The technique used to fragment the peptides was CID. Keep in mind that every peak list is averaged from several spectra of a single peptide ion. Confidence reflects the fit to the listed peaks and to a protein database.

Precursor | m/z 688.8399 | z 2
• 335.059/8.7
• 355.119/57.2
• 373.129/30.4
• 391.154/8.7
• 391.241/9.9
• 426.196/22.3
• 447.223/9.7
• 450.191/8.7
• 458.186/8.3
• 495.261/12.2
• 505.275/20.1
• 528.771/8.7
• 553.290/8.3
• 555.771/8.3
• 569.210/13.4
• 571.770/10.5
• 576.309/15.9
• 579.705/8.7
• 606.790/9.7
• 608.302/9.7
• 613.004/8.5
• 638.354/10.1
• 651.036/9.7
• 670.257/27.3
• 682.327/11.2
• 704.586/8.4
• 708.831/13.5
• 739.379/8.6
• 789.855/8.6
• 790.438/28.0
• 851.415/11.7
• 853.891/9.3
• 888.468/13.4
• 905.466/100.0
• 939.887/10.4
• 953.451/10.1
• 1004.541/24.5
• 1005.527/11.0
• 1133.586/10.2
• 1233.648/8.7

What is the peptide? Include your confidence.
EDQVDTIANMLK - 0.99

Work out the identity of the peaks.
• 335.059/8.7 ?
• 355.119/57.2 b3-H2O
• 373.129/30.4 b3
• 391.154/8.7 ?
• 391.241/9.9 y3
• 426.196/22.3 ?
• 447.223/9.7 ?
• 450.191/8.7 ?
• 458.186/8.3 int(DQVD)
• 495.261/12.2 ?
• 505.275/20.1 y4
• 528.771/8.7 ?
• 553.290/8.3 ?
• 555.771/8.3 ?
• 569.210/13.4 b5-H2O
• 571.770/10.5 ?
• 576.309/15.9 y5
• 579.705/8.7 ?
• 606.790/9.7 ?
• 608.302/9.7 ?
• 613.004/8.5 ?
• 638.354/10.1 ?
• 651.036/9.7 ?
• 670.257/27.3 b6-H2O
• 682.327/11.2 ?
• 704.586/8.4 ?
• 708.831/13.5 ?
• 739.379/8.6 ?
• 789.855/8.6 ?
• 790.438/28.0 y7
• 851.415/11.7 ?
• 853.891/9.3 ?
• 888.468/13.4 ?
• 905.466/100.0 y8
• 939.887/10.4 ?
• 953.451/10.1 ?
• 1004.541/24.5 y9
• 1005.527/11.0 y9 isotope
• 1133.586/10.2 ?
• 1233.648/8.7 ?